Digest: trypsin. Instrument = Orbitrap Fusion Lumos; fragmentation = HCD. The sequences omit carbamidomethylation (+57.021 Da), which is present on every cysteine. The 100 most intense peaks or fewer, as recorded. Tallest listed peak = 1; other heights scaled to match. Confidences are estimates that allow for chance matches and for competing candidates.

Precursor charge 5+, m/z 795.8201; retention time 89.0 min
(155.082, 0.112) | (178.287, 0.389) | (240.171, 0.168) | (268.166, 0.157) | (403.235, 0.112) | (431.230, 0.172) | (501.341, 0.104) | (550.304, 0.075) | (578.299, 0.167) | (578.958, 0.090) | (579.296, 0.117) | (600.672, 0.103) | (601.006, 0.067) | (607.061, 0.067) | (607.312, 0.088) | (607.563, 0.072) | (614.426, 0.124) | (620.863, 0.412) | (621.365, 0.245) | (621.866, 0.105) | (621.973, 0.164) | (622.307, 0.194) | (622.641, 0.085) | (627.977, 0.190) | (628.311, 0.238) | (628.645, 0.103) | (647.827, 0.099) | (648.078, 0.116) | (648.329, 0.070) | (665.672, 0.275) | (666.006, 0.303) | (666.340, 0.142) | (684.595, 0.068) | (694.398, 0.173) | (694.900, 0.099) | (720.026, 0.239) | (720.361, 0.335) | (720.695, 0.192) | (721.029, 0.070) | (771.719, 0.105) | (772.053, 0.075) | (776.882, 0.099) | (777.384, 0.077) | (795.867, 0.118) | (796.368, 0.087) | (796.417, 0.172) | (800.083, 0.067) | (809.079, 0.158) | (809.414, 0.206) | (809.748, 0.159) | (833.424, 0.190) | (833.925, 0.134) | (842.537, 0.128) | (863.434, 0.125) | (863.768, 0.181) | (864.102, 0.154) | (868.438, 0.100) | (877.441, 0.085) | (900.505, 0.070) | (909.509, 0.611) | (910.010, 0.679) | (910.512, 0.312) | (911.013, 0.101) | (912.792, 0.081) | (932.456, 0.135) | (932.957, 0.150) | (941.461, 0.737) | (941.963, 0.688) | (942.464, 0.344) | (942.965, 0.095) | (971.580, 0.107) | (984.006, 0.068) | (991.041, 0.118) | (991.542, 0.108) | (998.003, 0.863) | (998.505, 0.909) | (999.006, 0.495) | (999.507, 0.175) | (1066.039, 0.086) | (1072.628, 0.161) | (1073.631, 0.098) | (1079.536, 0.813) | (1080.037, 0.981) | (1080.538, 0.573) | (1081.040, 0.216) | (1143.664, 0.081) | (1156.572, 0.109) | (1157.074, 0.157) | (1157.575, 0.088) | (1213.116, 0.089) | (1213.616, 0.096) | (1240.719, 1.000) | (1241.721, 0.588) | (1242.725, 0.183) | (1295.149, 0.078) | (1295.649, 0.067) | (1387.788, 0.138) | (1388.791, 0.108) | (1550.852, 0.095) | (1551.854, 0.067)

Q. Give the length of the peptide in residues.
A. It has 35 residues.

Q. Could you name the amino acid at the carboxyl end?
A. Lysine (K).

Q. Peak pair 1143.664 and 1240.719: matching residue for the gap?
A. They sit 97.055 apart, and that matches proline (P) (residue mass 97.053).

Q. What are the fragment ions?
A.
501.341: y4
614.426: y5
842.537: y7
971.580: y8
1072.628: y9
1143.664: y10
1240.719: y11
620.863: y11++
1387.788: y12
694.398: y12++
1550.852: y13
909.509: y16++
991.041: y17++
776.882: b14++
833.424: b15++
941.461: b17++
627.977: b17+++
998.003: b18++
665.672: b18+++
1079.536: b19++
720.026: b19+++
1156.572: b21++
1213.116: b22++
809.079: b22+++
863.434: b23+++
900.505: y16-H2O++
932.456: b17-H2O++
155.082: int. PG
268.166: int. PGI
431.230: int. LYPG
578.299: int. PGIYF
621.365: y11++ 13C
621.866: y11++ 13C2
628.311: b17+++ 13C
628.645: b17+++ 13C2
666.006: b18+++ 13C
666.340: b18+++ 13C2
694.900: y12++ 13C
720.361: b19+++ 13C
720.695: b19+++ 13C2
721.029: b19+++ 13C3
777.384: b14++ 13C
809.414: b22+++ 13C
809.748: b22+++ 13C2
833.925: b15++ 13C
863.768: b23+++ 13C
864.102: b23+++ 13C2
910.010: y16++ 13C
910.512: y16++ 13C2
911.013: y16++ 13C3
932.957: b17-H2O++ 13C
941.963: b17++ 13C
942.464: b17++ 13C2
942.965: b17++ 13C3
991.542: y17++ 13C
998.505: b18++ 13C
999.006: b18++ 13C2
999.507: b18++ 13C3
1073.631: y9 13C
1080.037: b19++ 13C
1080.538: b19++ 13C2
1081.040: b19++ 13C3
1157.074: b21++ 13C
1157.575: b21++ 13C2
1213.616: b22++ 13C
1241.721: y11 13C
1242.725: y11 13C2
1388.791: y12 13C
1551.854: y13 13C

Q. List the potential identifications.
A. HNDAHLTLIHIDDGLSELYPGIYFPATEDILQLLK [near certain]

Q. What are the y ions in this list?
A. y4, y5, y7, y8, y9, y10, y11, y12, y13, y16 and y17.

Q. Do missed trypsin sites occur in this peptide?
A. Missed cleavages: none.

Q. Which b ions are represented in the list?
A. b14, b15, b17, b18, b19, b21, b22 and b23.